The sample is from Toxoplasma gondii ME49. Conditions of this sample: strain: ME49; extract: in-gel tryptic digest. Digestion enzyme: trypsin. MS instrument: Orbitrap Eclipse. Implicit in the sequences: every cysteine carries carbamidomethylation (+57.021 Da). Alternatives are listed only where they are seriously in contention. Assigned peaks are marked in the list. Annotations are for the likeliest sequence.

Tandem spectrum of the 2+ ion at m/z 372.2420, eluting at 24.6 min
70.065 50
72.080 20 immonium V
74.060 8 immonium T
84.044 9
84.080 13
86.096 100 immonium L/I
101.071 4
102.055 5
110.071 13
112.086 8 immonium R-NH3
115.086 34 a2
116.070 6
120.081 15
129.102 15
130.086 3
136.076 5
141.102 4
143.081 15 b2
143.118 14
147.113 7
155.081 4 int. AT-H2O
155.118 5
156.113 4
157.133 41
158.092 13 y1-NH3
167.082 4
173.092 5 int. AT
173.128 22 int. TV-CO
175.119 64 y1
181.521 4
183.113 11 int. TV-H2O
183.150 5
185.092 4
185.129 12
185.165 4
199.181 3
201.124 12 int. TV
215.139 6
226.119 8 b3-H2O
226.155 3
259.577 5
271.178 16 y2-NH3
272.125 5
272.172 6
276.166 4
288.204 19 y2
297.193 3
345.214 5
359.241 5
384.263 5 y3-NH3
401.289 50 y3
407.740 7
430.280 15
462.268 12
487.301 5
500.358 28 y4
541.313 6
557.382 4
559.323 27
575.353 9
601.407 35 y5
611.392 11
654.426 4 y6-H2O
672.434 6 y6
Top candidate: AATVILR
Probability correct: 0.99
Other possibilities: none
PTMs: none
Molecular formula: C33H62N10O9
Monoisotopic mass: 742.4701 Da
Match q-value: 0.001
Source protein: T-complex protein 1 subunit alpha (TGME49_229990, A0A125YJ02)
Protein's organism: Toxoplasma gondii
Measured neutral mass: 742.469 Da
Order not shown by the fragments: none